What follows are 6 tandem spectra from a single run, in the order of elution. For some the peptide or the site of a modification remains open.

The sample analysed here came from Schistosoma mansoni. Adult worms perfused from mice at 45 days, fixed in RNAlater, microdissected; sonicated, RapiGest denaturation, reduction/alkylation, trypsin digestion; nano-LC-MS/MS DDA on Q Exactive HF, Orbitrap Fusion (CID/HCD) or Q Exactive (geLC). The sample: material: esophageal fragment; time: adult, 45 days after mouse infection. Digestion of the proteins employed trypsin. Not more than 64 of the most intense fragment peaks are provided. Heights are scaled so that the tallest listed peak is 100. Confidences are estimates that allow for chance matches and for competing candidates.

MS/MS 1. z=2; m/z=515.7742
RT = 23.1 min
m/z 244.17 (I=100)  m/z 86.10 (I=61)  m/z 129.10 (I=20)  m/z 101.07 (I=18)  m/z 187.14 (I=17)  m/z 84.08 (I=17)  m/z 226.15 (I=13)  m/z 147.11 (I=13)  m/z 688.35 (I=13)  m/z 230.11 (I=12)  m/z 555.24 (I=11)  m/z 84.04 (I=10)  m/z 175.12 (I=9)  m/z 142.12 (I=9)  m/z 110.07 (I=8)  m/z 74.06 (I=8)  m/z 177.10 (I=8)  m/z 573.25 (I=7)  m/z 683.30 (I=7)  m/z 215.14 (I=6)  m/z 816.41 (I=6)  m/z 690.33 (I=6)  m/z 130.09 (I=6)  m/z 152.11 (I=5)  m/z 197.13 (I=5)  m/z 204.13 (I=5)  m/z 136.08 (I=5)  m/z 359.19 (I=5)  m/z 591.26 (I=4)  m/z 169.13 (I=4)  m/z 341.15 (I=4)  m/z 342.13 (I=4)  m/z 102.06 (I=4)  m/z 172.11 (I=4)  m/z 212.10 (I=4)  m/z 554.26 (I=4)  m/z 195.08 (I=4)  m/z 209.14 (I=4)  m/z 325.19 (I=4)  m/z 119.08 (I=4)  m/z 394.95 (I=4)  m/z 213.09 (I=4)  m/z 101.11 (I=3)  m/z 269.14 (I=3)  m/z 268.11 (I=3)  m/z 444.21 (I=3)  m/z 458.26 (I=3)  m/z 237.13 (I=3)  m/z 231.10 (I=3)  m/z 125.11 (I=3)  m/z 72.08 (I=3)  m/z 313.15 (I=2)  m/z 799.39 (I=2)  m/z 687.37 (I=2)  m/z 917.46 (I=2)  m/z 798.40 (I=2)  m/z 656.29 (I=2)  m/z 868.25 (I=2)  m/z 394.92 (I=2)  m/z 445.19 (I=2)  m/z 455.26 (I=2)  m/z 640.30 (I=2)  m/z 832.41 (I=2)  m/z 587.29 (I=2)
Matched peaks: 147.11 = y1+; 244.17 = y2+; 359.19 = y3+; 458.26 = y4+; 688.35 = y6+; 816.41 = y7+; 917.46 = y8+; 215.14 = b2+; 129.10 = y1-H2O+; 130.09 = y1-NH3+; 226.15 = y2-H2O+; 798.40 = y7-H2O+; 799.39 = y7-NH3+; 197.13 = b2-H2O+; 325.19 = b3-H2O+; 187.14 = a2+; 212.10 = int TQ-H2O; 213.09 = int DP; 230.11 = int TQ; 231.10 = int TQ(deam); 445.19 = int TQ(deam)VD; 72.08 = V immonium; 74.06 = T immonium; 84.04 = Q-NH3 immonium; 84.08 = K-NH3 immonium; 86.10 = L/I immonium; 101.07 = Q immonium; 101.11 = K immonium
Best candidate: LTQTQ(deam)VDPK, 99%
Molecular formula: C44H75N11O17 | Theoretical neutral mass: 1029.5342 Da | Matched intensity: 70% | Bonds covered: 7 of 8 | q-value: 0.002 | Source protein: 14 kDa fatty acid-binding protein (P29498) | Residues: 92-100 | Protein's organism: Schistosoma mansoni

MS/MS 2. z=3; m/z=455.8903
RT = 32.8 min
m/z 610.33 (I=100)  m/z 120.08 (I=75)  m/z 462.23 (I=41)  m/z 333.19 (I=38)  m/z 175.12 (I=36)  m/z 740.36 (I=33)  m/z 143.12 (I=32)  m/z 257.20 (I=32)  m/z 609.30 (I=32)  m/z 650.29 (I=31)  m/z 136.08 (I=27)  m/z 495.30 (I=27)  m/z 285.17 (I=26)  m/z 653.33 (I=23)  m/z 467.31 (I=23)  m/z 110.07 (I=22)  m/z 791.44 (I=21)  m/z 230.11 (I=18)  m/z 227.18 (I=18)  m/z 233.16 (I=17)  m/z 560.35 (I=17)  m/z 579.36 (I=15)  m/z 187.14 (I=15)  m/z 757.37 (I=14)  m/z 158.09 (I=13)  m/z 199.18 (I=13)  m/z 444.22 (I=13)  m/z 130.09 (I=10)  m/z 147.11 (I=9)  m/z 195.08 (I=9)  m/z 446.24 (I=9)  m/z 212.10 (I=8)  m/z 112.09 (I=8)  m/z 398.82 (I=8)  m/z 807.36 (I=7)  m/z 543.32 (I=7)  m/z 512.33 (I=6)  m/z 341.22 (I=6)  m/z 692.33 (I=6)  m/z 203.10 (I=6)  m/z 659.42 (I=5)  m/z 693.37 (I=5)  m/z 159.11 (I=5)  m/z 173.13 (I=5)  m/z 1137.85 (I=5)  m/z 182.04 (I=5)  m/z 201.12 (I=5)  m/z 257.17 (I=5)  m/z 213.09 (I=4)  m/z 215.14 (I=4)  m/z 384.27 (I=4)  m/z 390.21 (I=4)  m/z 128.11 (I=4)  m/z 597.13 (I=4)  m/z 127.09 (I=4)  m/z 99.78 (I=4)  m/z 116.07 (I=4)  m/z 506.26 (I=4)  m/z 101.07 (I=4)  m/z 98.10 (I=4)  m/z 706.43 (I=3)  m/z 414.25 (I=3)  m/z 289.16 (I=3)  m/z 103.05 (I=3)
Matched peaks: 175.12 = y1+; 333.19 = y3+; 462.23 = y4+; 609.30 = y5+; 285.17 = b2+; 495.30 = b4+; 610.33 = b5+; 757.37 = b6+; 158.09 = y1-NH3+; 444.22 = y4-H2O+; 807.36 = y7-CH4SO+; 693.37 = b6-CH4SO+; 257.17 = a2+; 467.31 = a4+; 112.09 = R-NH3 immonium; 120.08 = F immonium
Best candidate: (cam)-RAPIDM(ox)FEGTR, 70% or something unlisted, 30%

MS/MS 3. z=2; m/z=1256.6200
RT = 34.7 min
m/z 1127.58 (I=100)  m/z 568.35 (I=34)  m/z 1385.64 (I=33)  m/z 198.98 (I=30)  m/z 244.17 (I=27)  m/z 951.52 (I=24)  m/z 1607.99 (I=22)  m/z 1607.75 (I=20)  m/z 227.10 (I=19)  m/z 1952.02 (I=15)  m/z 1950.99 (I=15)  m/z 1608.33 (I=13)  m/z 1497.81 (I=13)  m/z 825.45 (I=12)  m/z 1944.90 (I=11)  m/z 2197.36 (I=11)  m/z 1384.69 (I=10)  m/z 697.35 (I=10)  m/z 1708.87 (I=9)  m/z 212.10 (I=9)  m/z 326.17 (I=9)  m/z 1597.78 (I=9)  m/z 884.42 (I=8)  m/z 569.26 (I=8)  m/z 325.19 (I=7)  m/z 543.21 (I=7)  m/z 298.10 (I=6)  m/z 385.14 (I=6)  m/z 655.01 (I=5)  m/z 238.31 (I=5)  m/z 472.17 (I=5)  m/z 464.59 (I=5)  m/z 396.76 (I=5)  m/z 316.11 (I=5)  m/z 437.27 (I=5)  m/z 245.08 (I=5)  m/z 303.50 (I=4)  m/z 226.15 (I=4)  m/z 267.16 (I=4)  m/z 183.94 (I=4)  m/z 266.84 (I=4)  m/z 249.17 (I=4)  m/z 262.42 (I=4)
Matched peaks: 244.17 = y2+; 568.35 = y5+; 1127.58 = y10+; 1497.81 = y13+; 1952.02 = y17+; 245.08 = b2+; 316.11 = b3+; 1385.64 = b13+; 1944.90 = b18+; 226.15 = y2-H2O+; 298.10 = b3-H2O+; 385.14 = b4-H2O+; 472.17 = b5-H2O+; 543.21 = b6-H2O+; 212.10 = int NP; 227.10 = int PE; 325.19 = int PNI; 326.17 = int PEV; 569.26 = int PEVEN; 697.35 = int PEVENK
Best candidate: EDASSAPEVENKKPSFNNPNIPK, 90%
Molecular formula: C108H170N30O39 | Theoretical neutral mass: 2511.2241 Da | Matched intensity: 59% | Bonds covered: 7 of 22 | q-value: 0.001 | Source protein: SmIrV1 protein (Q04702) | Residues: 21-43 | Protein's organism: Schistosoma mansoni

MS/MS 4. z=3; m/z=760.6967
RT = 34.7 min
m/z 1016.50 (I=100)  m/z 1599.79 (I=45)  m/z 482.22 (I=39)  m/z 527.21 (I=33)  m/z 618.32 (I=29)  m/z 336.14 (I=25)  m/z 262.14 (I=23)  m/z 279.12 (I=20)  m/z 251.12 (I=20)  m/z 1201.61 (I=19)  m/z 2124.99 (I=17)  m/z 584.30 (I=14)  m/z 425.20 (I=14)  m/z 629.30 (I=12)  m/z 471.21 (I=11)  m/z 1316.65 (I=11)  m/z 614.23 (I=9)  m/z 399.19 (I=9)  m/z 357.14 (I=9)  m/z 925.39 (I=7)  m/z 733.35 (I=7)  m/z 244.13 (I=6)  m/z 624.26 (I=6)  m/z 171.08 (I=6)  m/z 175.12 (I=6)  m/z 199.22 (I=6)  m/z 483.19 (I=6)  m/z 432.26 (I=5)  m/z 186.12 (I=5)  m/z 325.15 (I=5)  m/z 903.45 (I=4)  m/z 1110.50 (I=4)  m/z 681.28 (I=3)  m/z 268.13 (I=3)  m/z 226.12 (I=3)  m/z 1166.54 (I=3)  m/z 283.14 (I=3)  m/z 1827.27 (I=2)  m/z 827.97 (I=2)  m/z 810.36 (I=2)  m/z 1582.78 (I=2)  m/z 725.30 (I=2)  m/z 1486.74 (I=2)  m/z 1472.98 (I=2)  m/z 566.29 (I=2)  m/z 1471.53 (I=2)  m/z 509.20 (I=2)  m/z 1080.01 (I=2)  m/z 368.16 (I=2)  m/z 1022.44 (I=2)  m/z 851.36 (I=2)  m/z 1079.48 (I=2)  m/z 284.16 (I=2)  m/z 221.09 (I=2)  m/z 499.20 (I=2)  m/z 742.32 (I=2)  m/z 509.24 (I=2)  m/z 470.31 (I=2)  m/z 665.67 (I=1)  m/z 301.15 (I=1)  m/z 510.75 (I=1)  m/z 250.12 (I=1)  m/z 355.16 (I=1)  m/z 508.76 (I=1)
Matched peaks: 175.12 = y1+; 432.26 = y4+; 618.32 = y6+; 733.35 = y7+; 903.45 = y9+; 1016.50 = y10+; 508.76 = y10++; 1201.61 = y12+; 1316.65 = y13+; 1486.74 = y15+; 1599.79 = y16+; 171.08 = b2+; 268.13 = b3+; 325.15 = b4+; 509.24 = b6+; 681.28 = b8+; 851.36 = b10+; 1079.48 = b12+; 301.15 = y6-NH3++; 1582.78 = y16-NH3+; 250.12 = b3-H2O+; 186.12 = int GK; 284.16 = int P(ox)GI; 357.14 = int PSGD; 399.19 = int DP(ox)GI; 527.21 = int PSGDP(ox)G; 584.30 = int P(ox)GIDGK
Best candidate: GP(ox)PGPSGDP(ox)GIDGKP(ox)GLDGESGLR, 45% or GPP(ox)GPSGDP(ox)GIDGKP(ox)GLDGESGLR, 30% or something unlisted, 25%
Too few site-determining ions to place the modification firmly.

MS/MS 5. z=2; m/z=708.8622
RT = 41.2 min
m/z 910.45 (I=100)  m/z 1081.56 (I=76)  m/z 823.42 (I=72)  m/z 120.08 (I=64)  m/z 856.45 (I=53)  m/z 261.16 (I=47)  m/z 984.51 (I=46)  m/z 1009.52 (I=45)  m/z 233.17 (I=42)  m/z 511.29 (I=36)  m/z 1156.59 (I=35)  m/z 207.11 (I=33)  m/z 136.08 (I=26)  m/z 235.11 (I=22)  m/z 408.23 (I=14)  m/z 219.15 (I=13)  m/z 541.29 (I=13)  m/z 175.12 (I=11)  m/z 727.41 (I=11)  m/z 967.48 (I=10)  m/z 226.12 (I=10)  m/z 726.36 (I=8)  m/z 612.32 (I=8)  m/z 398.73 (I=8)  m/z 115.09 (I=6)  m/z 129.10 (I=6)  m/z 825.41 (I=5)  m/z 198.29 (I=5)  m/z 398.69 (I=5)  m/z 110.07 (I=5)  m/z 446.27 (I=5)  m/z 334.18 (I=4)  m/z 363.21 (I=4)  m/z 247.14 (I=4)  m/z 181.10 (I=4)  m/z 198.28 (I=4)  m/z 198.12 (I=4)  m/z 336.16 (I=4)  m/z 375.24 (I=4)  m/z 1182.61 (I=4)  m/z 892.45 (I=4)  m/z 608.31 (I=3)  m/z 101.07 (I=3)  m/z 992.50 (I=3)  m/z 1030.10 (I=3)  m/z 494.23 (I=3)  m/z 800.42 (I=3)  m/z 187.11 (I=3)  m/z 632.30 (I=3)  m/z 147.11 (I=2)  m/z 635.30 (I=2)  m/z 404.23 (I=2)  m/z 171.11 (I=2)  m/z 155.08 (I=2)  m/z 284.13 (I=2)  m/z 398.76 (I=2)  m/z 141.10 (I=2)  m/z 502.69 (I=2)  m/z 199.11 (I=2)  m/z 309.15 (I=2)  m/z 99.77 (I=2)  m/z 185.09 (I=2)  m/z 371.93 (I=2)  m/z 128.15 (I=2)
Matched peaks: 175.12 = y1+; 375.24 = y3+; 446.27 = y4+; 727.41 = y7+; 856.45 = y8+; 984.51 = y9+; 1081.56 = y10+; 541.29 = y10++; 1182.61 = y11+; 235.11 = b2+; 336.16 = b3+; 967.48 = y9-NH3+; 207.11 = a2+; 101.07 = Q immonium; 136.08 = Y immonium
Best candidate: AYTPQEN(-nh3)ALATVR, 70% or something unlisted, 30%

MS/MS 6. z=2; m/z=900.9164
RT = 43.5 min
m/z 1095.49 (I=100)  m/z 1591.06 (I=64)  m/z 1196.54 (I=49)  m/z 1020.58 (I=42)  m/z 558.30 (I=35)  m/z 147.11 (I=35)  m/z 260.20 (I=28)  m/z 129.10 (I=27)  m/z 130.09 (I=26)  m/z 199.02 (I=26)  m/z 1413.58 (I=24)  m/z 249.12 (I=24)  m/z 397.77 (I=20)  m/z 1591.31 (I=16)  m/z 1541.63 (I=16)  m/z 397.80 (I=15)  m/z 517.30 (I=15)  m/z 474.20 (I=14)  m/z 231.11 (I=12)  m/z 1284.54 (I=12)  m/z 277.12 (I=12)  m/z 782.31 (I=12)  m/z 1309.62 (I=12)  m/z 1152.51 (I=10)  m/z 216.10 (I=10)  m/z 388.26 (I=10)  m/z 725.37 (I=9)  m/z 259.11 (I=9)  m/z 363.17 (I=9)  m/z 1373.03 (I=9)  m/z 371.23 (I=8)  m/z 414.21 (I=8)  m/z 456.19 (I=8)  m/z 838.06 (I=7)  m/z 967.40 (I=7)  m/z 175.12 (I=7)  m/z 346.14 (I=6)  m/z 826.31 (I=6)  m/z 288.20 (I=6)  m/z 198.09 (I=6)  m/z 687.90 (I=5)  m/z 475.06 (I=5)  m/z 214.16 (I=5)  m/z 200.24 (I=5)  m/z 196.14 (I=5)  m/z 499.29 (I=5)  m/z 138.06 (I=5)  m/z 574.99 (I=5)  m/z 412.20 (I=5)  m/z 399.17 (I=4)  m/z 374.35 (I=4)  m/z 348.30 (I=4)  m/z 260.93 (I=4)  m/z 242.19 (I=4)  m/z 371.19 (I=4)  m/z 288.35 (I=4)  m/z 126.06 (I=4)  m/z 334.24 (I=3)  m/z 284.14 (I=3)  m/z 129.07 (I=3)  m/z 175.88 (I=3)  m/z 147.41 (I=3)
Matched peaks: 147.11 = y1+; 260.20 = y2+; 388.26 = y3+; 517.30 = y4+; 1095.49 = y9+; 1196.54 = y10+; 1309.62 = y11+; 277.12 = b2+; 1284.54 = b11+; 1413.58 = b12+; 1541.63 = b13+; 129.10 = y1-H2O+; 130.09 = y1-NH3+; 242.19 = y2-H2O+; 371.23 = y3-NH3+; 499.29 = y4-H2O+; 259.11 = b2-H2O+; 346.14 = b3-H2O+; 474.20 = b4-H2O+; 249.12 = a2+; 198.09 = int SQ-H2O; 216.10 = int SQ; 363.17 = int FSQ; 371.19 = int EQL
Best candidate: EFSQLTPNESEEQLK and a sodium ion in place of a proton (+21.982 Da), position not fixed by the fragments, 90%
Source protein: Reticulocalbin-3 (A0A3Q0KPD3) | Residues: 60-74 | Protein's organism: Schistosoma mansoni